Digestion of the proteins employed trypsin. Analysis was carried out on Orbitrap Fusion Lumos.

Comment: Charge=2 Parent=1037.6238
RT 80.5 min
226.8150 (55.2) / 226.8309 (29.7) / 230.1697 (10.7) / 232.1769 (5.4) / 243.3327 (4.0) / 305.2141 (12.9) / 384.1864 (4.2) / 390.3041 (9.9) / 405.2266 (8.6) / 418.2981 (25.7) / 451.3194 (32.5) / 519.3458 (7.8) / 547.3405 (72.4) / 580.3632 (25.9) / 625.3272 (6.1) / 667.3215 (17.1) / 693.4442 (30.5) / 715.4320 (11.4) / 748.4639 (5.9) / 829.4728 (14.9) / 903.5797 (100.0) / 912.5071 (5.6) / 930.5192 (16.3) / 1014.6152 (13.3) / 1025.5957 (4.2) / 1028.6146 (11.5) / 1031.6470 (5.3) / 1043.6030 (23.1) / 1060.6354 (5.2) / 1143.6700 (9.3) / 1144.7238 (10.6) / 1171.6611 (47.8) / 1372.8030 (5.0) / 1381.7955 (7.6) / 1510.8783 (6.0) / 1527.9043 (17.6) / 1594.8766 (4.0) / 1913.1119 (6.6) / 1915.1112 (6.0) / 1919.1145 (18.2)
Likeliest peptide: (tmtpro)-LEPANTLQPILEK(tmtpro)
Probability: 0.99
Modifications: a TMTpro tag on the N-terminus and a TMTpro tag on K13
Chemical formula: C82[13C]14H162N18[15N]4O27
Precursor mass error: -0.0 ppm
Precursor neutral mass: 2073.233 Da
Order not fixed by the main ion series: P3-A4, P9-I10
Fragment ions: 451.32: y(1), 580.36: y(2), 693.44: y(3), 903.58: y(5), 1031.65: y(6), 1144.72: y(7), 1527.90: y(11), 418.30: b(1), 547.34: b(2), 715.43: b(4), 829.47: b(5), 930.52: b(6), 1043.60: b(7), 1171.66: b(8), 1381.80: b(10), 1014.62: y(6)-NH3, 1510.88: y(11)-NH3, 912.51: b(6)-H2O, 1025.60: b(7)-H2O, 390.30: a(1), 519.35: a(2), 1143.67: a(8), 1028.61: prec-H2O++, 384.19: internal PANT, 625.33: internal PANTLQ, 305.21: cleaved tag